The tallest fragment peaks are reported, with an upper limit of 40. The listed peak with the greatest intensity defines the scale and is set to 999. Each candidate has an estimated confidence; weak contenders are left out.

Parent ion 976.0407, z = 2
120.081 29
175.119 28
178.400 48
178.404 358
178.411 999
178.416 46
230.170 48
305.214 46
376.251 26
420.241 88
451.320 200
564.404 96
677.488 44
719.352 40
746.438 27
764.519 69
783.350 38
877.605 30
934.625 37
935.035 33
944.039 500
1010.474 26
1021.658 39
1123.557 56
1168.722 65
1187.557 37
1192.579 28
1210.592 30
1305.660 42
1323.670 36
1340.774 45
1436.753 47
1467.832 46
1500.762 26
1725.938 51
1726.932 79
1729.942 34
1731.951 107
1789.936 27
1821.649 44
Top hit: [TMTpro]-DTM[Oxidation]DFSGLSLIK[TMTpro] [0.99]
Mods: a TMTpro tag on the N-terminus, oxidation on M3 and a TMTpro tag on K12
Monoisotopic mass: 1950.0629 Da
Bond coverage: 9 of 11
Protein match: Huntingtin-interacting protein 1-related protein (HIP1R, O75146)
Organism: Homo sapiens
Precursor neutral mass: 1950.067 Da
Order not shown by the fragments: T2-D4
Explained peaks:
imm. F: 120.081
tag ion: 305.214
b1: 420.241
y1: 451.320
y2: 564.404
y3: 677.488
b4-CH4SO: 719.352
y4: 764.519
b4: 783.350
y5: 877.605
y6: 934.625
precursor-CH4SO^2+: 944.039
b7-CH4SO: 1010.474
y7: 1021.658
b8-CH4SO: 1123.557
y8: 1168.722
b8: 1187.557
b9-CH4SO: 1210.592
b10-CH4SO: 1323.670
b11-CH4SO: 1436.753
y11-CH4SO: 1467.832
b11: 1500.762

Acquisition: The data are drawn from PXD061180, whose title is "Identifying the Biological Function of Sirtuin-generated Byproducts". Material from Homo sapiens was analysed. The sample: strain: HCT116; material: cell lysate; extract: soluble fraction after 48-58 °C heat gradient; multiplexed treatments: water control, O-acetyl-ADP-ribose, ADP-ribose, nicotinamide, NAD, AMP (1 mM each). Protease for the digest: trypsin. Instrument and fragmentation method: Orbitrap Fusion Lumos, HCD.